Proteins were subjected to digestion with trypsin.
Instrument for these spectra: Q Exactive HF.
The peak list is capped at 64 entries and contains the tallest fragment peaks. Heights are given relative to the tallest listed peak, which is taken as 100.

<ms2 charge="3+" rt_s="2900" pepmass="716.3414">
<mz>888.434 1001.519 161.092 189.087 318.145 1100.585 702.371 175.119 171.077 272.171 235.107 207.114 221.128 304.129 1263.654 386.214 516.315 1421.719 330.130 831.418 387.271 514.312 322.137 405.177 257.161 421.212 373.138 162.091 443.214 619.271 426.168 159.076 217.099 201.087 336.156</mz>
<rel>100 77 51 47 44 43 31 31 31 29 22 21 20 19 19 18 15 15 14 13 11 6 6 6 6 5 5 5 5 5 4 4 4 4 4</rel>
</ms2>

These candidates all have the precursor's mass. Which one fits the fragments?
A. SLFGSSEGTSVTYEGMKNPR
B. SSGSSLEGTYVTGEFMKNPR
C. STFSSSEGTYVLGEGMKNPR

It is C, STFSSSEGTYVLGEGMKNPR. Per candidate, the matched b and y ions number 6 for A, 4 for B and 13 for C.

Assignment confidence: high, 99%
Fragment assignments:
888.434  y8
1001.519  y9
161.092  a2
189.087  b2
318.145  b3-H2O
1100.585  y10
702.371  y6
175.119  y1
171.077  b2-H2O
272.171  y2
235.107  int FS
207.114  int FS-CO
304.129  int FSS-H2O
1263.654  y11
386.214  y3
1421.719  y13
831.418  y7
514.312  y4
322.137  int FSS
405.177  b4-H2O
159.076  int GT
217.099  int FS-H2O
336.156  b3